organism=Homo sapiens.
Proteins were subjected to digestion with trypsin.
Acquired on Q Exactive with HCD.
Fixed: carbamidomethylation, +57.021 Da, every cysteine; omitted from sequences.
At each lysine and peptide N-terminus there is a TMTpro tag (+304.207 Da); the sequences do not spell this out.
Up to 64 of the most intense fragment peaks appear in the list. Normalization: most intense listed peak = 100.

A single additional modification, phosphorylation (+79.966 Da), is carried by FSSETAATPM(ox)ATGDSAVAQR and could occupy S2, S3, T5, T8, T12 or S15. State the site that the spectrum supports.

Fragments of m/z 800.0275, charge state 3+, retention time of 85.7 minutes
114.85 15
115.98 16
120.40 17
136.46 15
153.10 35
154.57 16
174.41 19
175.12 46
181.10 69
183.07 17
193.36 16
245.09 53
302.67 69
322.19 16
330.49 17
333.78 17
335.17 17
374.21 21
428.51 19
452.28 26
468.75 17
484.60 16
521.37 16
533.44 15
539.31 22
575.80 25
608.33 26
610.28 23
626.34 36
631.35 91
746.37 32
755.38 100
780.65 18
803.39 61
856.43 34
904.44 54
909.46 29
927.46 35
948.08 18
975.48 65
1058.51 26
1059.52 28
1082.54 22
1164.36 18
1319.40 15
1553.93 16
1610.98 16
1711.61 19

The modified residue is T8: FSSETAAT(ph)PM(ox)ATGDSAVAQR. Placement on T8 fits b5 at 856.43 and b6 at 927.46; placement on T5 does not. Ion evidence (y12 2+ at 610.28, y9 at 904.44 and y10 at 975.48) fits T8, not T12. Evidence: b3 at 626.34, b4 at 755.38 and b6 at 927.46. Fits T8. Does not fit S3.

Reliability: secure
Interpreted peaks: {"175.12": "y1", "374.21": "y3", "631.35": "y6", "746.37": "y7", "803.39": "y8", "904.44": "y9", "975.48": "y10", "610.28": "y12 2+", "452.28": "b1", "539.31": "b2", "626.34": "b3", "755.38": "b4", "856.43": "b5", "927.46": "b6", "1058.51": "y11-CH4SO", "608.33": "b3-H2O", "909.46": "b6-H2O", "245.09": "int(PM(ox))", "1059.52": "y11-CH4SO isotope"}